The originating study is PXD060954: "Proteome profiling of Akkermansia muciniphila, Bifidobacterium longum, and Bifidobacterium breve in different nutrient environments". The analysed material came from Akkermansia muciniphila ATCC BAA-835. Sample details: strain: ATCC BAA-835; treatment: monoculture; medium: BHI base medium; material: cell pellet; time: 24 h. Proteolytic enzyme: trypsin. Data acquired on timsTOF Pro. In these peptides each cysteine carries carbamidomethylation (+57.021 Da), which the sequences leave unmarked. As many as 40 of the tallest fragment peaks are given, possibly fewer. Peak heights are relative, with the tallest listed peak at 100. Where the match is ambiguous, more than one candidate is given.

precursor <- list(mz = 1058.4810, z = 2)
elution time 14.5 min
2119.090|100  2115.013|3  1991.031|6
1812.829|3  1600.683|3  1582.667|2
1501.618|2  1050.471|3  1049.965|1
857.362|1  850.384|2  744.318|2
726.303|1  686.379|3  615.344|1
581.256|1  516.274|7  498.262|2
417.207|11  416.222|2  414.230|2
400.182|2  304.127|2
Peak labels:
304.127	y3 +GNN
417.207	y4 +L
516.274	y5 +V
615.344	y6 +V
686.379	y7 +A
581.256	b5
744.318	b6 +Y
1501.618	b13
1600.683	b14 +V
1812.829	b16 +VL
400.182	y4-NH3
726.303	b6-H2O
1582.667	b14-H2O
1049.965	precursor-NH3²⁺
1050.471	precursor-NH3²⁺ isotope
Best hit: TTYNTYNNSNEQAVVLGNN (confidence 0.90)
Mods: none
Theoretical neutral mass: 2114.9505 Da
Share of listed intensity explained: 27%
Backbone bonds with an ion: 7 of 18
From protein: Outer membrane autotransporter barrel domain protein (Amuc_0687, B2UPY9)
Species: Akkermansia muciniphila
Neutral mass: 2114.947 Da
Order not fixed by the main ion series: T1-T5, N7-Q12, G17-N19